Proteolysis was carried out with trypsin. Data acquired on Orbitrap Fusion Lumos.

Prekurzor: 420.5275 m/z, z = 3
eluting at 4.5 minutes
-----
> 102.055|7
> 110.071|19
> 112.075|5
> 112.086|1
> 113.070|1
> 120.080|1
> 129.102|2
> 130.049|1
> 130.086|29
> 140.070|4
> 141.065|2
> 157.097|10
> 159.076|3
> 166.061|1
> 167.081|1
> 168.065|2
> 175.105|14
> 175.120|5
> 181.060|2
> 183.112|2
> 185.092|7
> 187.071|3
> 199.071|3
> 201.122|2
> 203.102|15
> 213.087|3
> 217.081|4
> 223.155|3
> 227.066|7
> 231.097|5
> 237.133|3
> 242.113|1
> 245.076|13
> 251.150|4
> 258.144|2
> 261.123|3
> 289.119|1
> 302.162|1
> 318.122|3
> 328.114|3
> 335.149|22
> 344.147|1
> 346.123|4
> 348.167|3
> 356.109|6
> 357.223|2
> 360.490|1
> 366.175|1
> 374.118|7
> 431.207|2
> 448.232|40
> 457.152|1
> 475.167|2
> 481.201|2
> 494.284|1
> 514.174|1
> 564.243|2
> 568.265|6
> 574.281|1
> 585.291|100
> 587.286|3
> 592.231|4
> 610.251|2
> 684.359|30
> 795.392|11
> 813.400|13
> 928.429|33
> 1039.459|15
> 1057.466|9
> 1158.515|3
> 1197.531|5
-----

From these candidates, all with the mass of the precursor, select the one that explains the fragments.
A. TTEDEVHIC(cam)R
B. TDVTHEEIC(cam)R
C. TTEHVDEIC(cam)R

The answer is A. Looking at matched b and y ions, we get 10 for A, 5 for B and 8 for C.

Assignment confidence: 0.99
Annotation:
175.120: y(1)
335.149: y(2)
448.232: y(3)
585.291: y(4)
684.359: y(5)
813.400: y(6)
928.429: y(7)
1057.466: y(8)
1158.515: y(9)
203.102: b(2)
318.122: y(2)-NH3
431.207: y(3)-NH3
568.265: y(4)-NH3
795.392: y(6)-H2O
1039.459: y(8)-H2O
185.092: b(2)-H2O
175.105: a(2)
213.087: int(TE-H2O)
217.081: int(ED-CO)
223.155: int(HI-CO)
227.066: int(ED-H2O)
231.097: int(TE)
237.133: int(VH)
245.076: int(ED)
251.150: int(HI)
328.114: int(TED-H2O)
346.123: int(TED)
348.167: int(EVH-H2O)
356.109: int(EDE-H2O)
366.175: int(EVH)
374.118: int(EDE)
475.167: int(TEDE)
481.201: int(DEVH)
102.055: imm(E)
110.071: imm(H)
112.086: imm(R-NH3)